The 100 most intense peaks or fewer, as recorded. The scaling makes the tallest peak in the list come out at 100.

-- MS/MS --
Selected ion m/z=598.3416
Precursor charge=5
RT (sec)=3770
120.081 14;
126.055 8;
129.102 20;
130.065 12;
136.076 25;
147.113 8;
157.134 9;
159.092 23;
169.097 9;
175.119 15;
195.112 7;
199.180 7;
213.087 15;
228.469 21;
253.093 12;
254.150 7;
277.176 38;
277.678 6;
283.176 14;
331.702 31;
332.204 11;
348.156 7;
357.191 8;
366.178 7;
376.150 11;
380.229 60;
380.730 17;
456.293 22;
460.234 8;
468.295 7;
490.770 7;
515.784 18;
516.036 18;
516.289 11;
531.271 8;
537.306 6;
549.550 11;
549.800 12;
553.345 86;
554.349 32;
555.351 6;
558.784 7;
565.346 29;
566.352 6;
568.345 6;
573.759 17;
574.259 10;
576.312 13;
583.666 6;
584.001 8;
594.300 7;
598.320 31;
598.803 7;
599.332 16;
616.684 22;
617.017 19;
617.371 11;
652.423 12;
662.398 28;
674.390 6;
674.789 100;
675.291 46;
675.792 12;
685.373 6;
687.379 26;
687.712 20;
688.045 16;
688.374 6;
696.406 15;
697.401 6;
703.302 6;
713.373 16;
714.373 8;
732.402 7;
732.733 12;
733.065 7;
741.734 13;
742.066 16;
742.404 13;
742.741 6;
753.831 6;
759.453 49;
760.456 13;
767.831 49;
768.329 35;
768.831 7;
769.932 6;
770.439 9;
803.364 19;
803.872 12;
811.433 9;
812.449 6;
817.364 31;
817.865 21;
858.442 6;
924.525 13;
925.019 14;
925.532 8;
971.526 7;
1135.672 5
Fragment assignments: 136.076 -> imm. Y, 175.119 -> y(1)+, 253.093 -> b(2)+, 277.176 -> y(5)++, 277.678 -> y(5)++ 13C, 357.191 -> b(6)++, 366.178 -> b(3)+, 376.150 -> internal PDY, 456.293 -> y(4)+, 490.770 -> b(9)++, 553.345 -> y(5)+, 554.349 -> y(5)+ 13C, 555.351 -> y(5)+ 13C2, 576.312 -> b(5)+, 583.666 -> b(16)+++, 584.001 -> b(16)+++ 13C, 616.684 -> b(17)+++, 617.017 -> b(17)+++ 13C, 687.379 -> b(19)+++, 687.712 -> b(19)+++ 13C, 688.045 -> b(19)+++ 13C2, 688.374 -> b(19)+++ 13C3, 713.373 -> b(6)+, 714.373 -> b(6)+ 13C, 741.734 -> b(20)+++, 742.066 -> b(20)+++ 13C, 742.404 -> b(20)+++ 13C2, 742.741 -> b(20)+++ 13C3, 812.449 -> b(22)+++, 924.525 -> b(17)++, 925.019 -> b(17)++ 13C
Possible peptides:
* HDLPLHPAVVKPHLGHVPDYLVPPALR	0.99
Modifications: none | Chemical formula: C141H219N39O33 | Calculated monoisotopic mass: 2986.6658 Da | Mass error: +2.0 ppm | Bonds covered: 12 of 26 | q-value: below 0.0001 | Source protein: Probable ATP-dependent RNA helicase DDX56 (DDX56, Q9NY93) | Position in protein: 476-502 | Measured neutral mass: 2986.672 Da | Residues the ladder does not order: H1-D2, P4-L5, P7-V9, V10-H16, P18-D19, L21-V22, P24-L26

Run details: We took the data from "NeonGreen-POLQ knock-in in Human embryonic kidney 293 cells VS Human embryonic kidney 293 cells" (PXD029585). This sample is of Homo sapiens origin. Recorded for this sample: strain: HEK-293T; material: nuclear extract; extract: mNeonGreen-Trap immunoprecipitation. Digestion was done with trypsin. Note that the data were acquired on Orbitrap Exploris 480 with HCD fragmentation.